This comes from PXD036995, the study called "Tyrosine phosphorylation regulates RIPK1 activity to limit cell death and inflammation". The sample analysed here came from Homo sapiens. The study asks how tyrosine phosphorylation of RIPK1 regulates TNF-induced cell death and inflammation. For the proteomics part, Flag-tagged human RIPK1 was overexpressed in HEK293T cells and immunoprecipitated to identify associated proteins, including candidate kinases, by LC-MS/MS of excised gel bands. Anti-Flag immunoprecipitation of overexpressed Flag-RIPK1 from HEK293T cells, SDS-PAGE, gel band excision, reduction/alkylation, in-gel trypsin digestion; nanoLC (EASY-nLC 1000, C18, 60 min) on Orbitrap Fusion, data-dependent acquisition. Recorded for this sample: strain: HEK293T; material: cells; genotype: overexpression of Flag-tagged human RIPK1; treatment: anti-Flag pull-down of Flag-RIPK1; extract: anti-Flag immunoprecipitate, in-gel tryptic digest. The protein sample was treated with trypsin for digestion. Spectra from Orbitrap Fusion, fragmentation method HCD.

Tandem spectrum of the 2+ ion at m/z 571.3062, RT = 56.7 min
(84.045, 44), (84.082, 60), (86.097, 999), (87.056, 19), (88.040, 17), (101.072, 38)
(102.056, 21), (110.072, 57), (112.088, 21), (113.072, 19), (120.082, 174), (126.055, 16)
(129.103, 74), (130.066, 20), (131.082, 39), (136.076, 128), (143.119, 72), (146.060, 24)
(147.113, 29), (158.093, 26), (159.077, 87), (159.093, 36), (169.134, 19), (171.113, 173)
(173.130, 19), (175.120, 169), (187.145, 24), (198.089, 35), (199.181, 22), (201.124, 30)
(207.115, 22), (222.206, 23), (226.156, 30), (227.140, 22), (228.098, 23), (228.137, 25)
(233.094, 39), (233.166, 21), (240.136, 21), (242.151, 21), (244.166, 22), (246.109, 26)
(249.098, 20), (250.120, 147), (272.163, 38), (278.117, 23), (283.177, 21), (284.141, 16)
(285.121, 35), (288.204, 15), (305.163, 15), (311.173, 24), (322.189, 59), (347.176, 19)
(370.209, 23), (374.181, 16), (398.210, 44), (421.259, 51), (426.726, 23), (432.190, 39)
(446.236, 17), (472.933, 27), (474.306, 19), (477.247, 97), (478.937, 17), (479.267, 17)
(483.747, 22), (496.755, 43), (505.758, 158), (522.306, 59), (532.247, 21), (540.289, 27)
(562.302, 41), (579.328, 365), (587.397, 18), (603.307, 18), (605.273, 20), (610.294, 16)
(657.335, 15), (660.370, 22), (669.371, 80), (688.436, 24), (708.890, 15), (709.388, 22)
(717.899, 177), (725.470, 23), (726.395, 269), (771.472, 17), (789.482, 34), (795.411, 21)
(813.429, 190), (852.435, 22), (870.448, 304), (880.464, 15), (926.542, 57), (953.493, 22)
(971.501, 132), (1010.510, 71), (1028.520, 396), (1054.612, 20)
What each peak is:
* 86.097 = imm(L/I)
* 112.088 = imm(R-17)
* 120.082 = imm(F)
* 131.082 = int. GT-28
* 143.119 = a2
* 158.093 = y1-17
* 159.077 = int. GT
* 171.113 = b2
* 173.130 = int. TV-28
* 175.120 = y1
* 201.124 = int. TV
* 228.098 = int. TGS-18
* 244.166 = a3
* 246.109 = int. TGS
* 272.163 = b3
* 305.163 = y2-17
* 311.173 = b4-18
* 322.189 = y2
* 398.210 = b5-18
* 421.259 = y3
* 426.726 = y8-18^2+
* 477.247 = y9-18^2+
* 505.758 = y10-18^2+
* 522.306 = y4
* 562.302 = precursor-18^2+
* 579.328 = y5
* 726.395 = y6
* 813.429 = y7
* 852.435 = y8-18
* 870.448 = y8
* 953.493 = y9-18
* 971.501 = y9
* 1010.510 = y10-18
* 1028.520 = y10
Peptide call: IGTGSFGTVFR
Certainty: near certain, 99%
PTMs: none | Theoretical neutral mass: 1140.5928 Da | Error: +4.5 ppm | Explained intensity: 67% | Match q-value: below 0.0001 | Taxon: Homo sapiens | Precursor neutral mass: 1140.598 Da